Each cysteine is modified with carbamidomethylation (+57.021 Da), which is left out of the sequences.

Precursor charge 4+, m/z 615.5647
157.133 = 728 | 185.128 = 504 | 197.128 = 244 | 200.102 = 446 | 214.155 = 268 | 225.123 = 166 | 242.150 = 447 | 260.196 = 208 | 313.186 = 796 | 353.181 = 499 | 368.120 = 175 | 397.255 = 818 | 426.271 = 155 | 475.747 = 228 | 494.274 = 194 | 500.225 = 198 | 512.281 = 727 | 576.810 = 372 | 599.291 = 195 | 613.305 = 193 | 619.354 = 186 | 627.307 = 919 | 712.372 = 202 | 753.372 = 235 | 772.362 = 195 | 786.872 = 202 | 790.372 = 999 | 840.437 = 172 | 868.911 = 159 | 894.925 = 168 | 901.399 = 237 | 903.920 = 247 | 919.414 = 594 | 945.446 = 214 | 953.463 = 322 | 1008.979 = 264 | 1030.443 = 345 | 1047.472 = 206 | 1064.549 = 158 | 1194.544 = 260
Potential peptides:
1. LAQLQVAYHQLFQEYDN(deam)HIK, very high
Modified residues: deamidation on N17; Chemical formula: C113H167N29O33; Mass error: +0.6 ppm; Protein's organism: Homo sapiens; Residues whose order the peaks leave open: L1-A2, A7-Y8, H9-Q10, I19-K20
Peak labels:
y2: 260.20
y3: 397.26
y4: 512.28
y5: 627.31
y6: 790.37
y7: 919.41
y8: 1047.47
y9: 1194.54
y12++: 786.87
y14++: 903.92
y15++: 953.46
b2: 185.13
b3: 313.19
b4: 426.27
b10++: 576.81
y4-H2O: 494.27
y6-H2O: 772.36
y7-H2O: 901.40
y8-NH3: 1030.44
y14-H2O++: 894.93
y16-NH3++: 1008.98
a2: 157.13
internal AQ: 200.10
internal QL-CO: 214.16
internal QL: 242.15
internal DN(deam)H: 368.12
internal AYHQ: 500.23

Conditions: This sample is of Homo sapiens origin. Virotrap traps protein complexes inside HIV-1 GAG-based virus-like particles released from HEK293T cells, avoiding cell lysis. Particles were purified and analysed by LC-MS/MS for several GAG-bait fusions (A20 with and without TNF, FADD, MYD88, NEMO, RNF41, TANK) against 19 unrelated control experiments. Small-molecule targets were also trapped using a GAG-eDHFR bait with methotrexate-linked simvastatin, tamoxifen or reversine versus DMSO. Conditions of this sample: strain: HEK293T; material: virus-like particles; genotype: GAG-NEMO (IKBKG) bait. The peptides result from digestion with trypsin. Fragmentation was done with HCD.